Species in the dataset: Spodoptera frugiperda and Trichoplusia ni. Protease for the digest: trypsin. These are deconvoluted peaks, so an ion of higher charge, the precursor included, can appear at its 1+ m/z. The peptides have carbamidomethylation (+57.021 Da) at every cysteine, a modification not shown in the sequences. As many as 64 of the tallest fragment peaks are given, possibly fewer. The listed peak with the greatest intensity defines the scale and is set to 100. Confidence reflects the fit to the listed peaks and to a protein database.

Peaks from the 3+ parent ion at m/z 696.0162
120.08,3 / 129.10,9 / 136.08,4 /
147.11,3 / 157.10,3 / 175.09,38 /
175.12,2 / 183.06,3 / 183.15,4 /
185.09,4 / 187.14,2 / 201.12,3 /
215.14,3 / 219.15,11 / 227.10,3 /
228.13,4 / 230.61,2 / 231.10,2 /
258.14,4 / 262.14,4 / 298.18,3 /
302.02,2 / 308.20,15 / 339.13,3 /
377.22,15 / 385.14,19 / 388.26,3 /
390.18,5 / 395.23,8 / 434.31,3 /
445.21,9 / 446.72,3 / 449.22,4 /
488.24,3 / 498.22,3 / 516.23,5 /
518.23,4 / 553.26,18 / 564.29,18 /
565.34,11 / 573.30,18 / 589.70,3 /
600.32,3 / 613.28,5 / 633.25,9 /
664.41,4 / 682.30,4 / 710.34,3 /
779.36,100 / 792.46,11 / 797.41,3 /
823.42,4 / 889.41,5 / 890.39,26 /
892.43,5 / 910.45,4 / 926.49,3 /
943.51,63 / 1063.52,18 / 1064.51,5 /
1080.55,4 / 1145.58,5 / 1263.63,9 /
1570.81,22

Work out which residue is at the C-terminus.
K, lysine.

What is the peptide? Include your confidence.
{"ETGDLPPISLGVQPEYQDK": "very high, 99%"}

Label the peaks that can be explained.
129.10 y1-H2O; 136.08 imm. Y; 147.11 y1; 157.10 internal GV; 201.12 internal IS; 227.10 internal PE; 228.13 internal VQ; 231.10 b2; 258.14 internal SLG; 262.14 y2; 298.18 internal PIS; 308.20 internal LPP; 385.14 b4-H2O; 390.18 y6++; 395.23 internal PPIS; 445.21 y7-H2O++; 488.24 a5; 498.22 b5-H2O; 516.23 b5; 518.23 internal QPEY; 553.26 y4; 565.34 internal PPISLG; 613.28 b6; 633.25 internal PEYQD; 682.30 y5; 710.34 b7; 779.36 y6; 823.42 b8; 889.41 y7-H2O; 890.39 y7-NH3; 892.43 b9-H2O; 910.45 b9; 1063.52 y9; 1080.55 b11; 1263.63 y11; 1570.81 y14

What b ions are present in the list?
b2, b5, b6, b7, b8, b9 and b11.